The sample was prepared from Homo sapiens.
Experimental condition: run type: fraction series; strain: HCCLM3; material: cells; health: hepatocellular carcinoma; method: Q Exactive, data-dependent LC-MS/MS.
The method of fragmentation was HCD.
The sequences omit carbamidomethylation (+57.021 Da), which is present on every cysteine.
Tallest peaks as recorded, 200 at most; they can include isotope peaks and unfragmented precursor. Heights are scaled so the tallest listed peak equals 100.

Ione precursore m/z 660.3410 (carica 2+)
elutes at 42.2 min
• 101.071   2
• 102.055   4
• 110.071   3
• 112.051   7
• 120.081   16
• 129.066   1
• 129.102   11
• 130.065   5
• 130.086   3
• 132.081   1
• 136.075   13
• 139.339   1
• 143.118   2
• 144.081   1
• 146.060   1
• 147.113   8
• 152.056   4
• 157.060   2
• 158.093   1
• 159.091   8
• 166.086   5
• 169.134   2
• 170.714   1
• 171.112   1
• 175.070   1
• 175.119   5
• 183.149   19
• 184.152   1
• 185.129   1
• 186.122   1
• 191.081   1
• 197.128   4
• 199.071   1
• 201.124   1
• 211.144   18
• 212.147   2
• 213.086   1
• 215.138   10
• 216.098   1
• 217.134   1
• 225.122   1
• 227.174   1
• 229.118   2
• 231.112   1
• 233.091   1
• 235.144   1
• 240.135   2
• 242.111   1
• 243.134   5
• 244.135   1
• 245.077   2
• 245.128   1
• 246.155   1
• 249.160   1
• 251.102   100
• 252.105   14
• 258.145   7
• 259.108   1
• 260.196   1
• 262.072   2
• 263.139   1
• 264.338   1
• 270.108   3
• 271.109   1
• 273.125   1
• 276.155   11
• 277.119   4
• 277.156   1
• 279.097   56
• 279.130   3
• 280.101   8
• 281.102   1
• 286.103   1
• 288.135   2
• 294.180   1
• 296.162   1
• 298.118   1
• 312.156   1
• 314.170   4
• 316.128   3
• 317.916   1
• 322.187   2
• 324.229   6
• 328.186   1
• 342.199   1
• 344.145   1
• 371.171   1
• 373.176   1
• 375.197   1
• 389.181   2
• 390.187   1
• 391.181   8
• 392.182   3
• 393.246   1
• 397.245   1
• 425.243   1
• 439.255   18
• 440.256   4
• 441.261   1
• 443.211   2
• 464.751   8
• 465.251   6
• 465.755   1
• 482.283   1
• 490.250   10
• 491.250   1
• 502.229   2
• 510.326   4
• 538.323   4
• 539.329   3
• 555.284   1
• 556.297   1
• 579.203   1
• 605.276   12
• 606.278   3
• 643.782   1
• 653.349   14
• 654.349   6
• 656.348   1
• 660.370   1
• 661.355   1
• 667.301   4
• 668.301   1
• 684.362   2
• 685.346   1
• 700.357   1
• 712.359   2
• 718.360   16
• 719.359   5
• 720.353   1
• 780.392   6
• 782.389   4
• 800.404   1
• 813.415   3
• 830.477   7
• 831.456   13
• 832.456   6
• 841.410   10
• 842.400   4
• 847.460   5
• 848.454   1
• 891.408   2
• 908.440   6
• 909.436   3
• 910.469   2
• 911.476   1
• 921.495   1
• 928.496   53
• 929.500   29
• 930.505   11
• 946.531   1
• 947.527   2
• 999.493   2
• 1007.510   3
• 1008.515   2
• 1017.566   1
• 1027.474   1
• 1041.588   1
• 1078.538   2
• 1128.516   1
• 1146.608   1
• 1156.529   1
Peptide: DYIPLLDVDEK
Estimated confidence: 0.99
Next best: none found
Modifications: none | Molecular formula: C60H94N12O21 | Error: +1.4 ppm | Backbone bonds with an ion: 8 of 10 | Protein: Microtubule-associated protein 4 (MAP4, P27816) | Organism: Homo sapiens
Peak assignments: 147.113 is y1+; 276.155 is y2+; 391.181 is y3+; 490.250 is y4+; 605.276 is y5+; 718.360 is y6+; 928.496 is y8+; 464.751 is y8++; 1041.588 is y9+; 279.097 is b2+; 129.102 is y1-H2O+; 130.086 is y1-NH3+; 258.145 is y2-H2O+; 700.357 is y6-H2O+; 251.102 is a2+; 183.149 is int(IP-CO); 201.124 is int(LD-CO); 211.144 is int(IP); 227.174 is int(LL); 229.118 is int(LD); 245.077 is int(DE); 249.160 is int(YI-CO); 277.156 is int(YI); 324.229 is int(IPL); 328.186 is int(LDV); 344.145 is int(VDE); 439.255 is int(PLLD); 443.211 is int(LDVD); 538.323 is int(PLLDV); 653.349 is int(PLLDVD); 102.055 is imm(E); 136.075 is imm(Y); 184.152 is int(IP-CO) isotope; 212.147 is int(IP) isotope; 252.105 is a2+ isotope; 280.101 is b2+ isotope; 281.102 is b2+ 2nd isotope; 392.182 is y3+ isotope; 440.256 is int(PLLD) isotope; 441.261 is int(PLLD) 2nd isotope; 465.251 is y8++ isotope; 465.755 is y8++ 2nd isotope; 491.250 is y4+ isotope; 539.329 is int(PLLDV) isotope; 606.278 is y5+ isotope; 654.349 is int(PLLDVD) isotope; 719.359 is y6+ isotope; 929.500 is y8+ isotope; 930.505 is y8+ 2nd isotope